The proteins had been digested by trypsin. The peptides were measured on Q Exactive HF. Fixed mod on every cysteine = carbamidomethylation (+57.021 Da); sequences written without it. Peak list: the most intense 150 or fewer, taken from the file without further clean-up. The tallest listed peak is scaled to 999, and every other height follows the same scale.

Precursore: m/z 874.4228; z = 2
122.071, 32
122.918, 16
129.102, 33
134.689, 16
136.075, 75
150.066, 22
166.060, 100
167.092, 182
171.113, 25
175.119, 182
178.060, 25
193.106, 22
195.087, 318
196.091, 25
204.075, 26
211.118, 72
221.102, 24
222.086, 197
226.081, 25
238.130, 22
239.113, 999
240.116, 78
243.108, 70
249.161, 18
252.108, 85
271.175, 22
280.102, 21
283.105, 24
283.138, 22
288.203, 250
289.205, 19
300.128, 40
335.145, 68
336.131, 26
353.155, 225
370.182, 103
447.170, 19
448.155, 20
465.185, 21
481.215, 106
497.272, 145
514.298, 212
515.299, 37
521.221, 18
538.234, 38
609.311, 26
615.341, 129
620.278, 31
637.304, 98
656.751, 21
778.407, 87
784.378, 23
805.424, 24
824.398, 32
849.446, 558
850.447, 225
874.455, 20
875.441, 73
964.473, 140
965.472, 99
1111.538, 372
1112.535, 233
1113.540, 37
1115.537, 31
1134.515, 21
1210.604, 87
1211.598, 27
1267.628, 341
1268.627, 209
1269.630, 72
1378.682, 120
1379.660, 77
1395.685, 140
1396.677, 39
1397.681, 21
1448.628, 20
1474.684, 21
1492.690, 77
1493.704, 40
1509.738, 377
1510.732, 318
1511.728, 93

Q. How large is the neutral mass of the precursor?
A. A neutral mass of 1746.831 Da follows from (m/z − 1.00728) × 2.

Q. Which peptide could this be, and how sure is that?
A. THNQGVFDAYTPEIR
Probability: 0.99

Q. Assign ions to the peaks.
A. 175.12 y1, 288.20 y2, 514.30 y4, 615.34 y5, 778.41 y6, 849.45 y7, 964.47 y8, 1111.54 y9, 1210.60 y10, 1267.63 y11, 1395.69 y12, 1509.74 y13, 239.11 b2, 353.16 b3, 481.22 b4, 538.23 b5, 637.30 b6, 784.38 b7, 271.18 y2-NH3, 497.27 y4-NH3, 1492.69 y13-NH3, 221.10 b2-H2O, 335.15 b3-H2O, 336.13 b3-NH3, 620.28 b6-NH3, 211.12 a2, 609.31 a6, 243.11 int(NQ), 252.11 int(HN), 300.13 int(NQG), 136.08 immonium Y, 240.12 b2 13C, 289.21 y2 13C, 515.30 y4 13C, 850.45 y7 13C, 965.47 y8 13C, 1112.54 y9 13C, 1113.54 y9 13C2, 1211.60 y10 13C, 1268.63 y11 13C, 1269.63 y11 13C2, 1396.68 y12 13C, 1397.68 y12 13C2, 1493.70 y13-NH3 13C, 1510.73 y13 13C, 1511.73 y13 13C2